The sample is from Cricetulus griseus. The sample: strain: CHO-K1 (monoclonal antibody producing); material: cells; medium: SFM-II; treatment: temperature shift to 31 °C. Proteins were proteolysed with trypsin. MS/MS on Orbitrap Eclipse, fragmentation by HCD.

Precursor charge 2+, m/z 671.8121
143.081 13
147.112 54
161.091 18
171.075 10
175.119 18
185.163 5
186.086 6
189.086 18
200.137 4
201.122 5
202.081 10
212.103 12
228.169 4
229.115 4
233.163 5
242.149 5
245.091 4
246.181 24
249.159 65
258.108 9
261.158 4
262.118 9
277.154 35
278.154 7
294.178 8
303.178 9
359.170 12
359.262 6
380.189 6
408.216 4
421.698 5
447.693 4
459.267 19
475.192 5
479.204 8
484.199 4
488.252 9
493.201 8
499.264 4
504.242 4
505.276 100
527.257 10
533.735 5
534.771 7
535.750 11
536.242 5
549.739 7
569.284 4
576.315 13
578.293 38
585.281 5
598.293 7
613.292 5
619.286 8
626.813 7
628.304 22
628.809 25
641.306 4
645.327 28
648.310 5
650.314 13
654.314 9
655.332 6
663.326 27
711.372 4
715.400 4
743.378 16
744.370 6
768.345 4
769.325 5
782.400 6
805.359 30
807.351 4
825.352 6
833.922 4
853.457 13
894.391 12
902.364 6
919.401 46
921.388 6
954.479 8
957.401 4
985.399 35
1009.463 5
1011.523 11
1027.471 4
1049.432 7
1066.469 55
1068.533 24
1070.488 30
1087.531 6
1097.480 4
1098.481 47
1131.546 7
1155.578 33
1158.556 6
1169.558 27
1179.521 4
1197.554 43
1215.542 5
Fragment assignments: y(1)+ = 175.119, y(2)+ = 303.178, y(4)+ = 459.267, y(6)+ = 645.327, y(7)+ = 805.359, y(8)+ = 919.401, y(9)+ = 1066.469, y(9)++ = 533.735, b(2)+ = 277.154, y(6)-NH3+ = 628.304, y(8)-NH3+ = 902.364, y(9)-NH3+ = 1049.432, a(2)+ = 249.159
Proposed sequence: YLFNC[Carbamidomethyl]GEGVQR
How sure: firm, 99%
Modified residues: carbamidomethylation on C5
Calculated monoisotopic mass: 1341.6136 Da
Error: -2.9 ppm
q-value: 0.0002
From protein: Zinc phosphodiesterase ELAC protein 2 (Elac2, A0A9J7GFK2)
Residues whose order the peaks leave open: Y1-L2, G6-E7, G8-V9